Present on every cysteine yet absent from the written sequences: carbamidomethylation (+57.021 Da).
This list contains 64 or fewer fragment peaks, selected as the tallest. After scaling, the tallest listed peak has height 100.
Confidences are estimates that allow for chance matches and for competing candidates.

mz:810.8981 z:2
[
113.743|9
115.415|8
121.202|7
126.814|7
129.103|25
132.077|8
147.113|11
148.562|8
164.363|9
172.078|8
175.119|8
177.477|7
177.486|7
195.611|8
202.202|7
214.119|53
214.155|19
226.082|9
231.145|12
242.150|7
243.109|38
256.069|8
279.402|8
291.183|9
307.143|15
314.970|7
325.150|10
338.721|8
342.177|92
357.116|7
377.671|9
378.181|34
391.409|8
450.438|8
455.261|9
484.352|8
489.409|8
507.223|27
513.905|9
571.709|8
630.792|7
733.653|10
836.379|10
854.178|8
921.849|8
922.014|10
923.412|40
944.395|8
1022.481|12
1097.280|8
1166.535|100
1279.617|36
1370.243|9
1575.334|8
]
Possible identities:
  VNQIGSVSESIEACK [99%]
Mods: only the fixed ones; Chemical formula: C66H113N19O26S; Calculated monoisotopic mass: 1619.7825 Da; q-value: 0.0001; Residues whose order the peaks leave open: V1-N2, G5-S6, E9-I11
Peak labels:
129.10 → y_1-18
147.11 → y_1
214.12 → b_2
214.16 → int(QI-28)
242.15 → int(QI)
243.11 → int(NQ)
307.14 → y_2
325.15 → b_3-17
342.18 → b_3
378.18 → y_3
455.26 → b_4
507.22 → y_4
836.38 → y_7
923.41 → y_8
1022.48 → y_9
1166.54 → y_11
1279.62 → y_12

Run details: Enzyme used for proteolysis: trypsin. What were the spectra measured on? Q Exactive.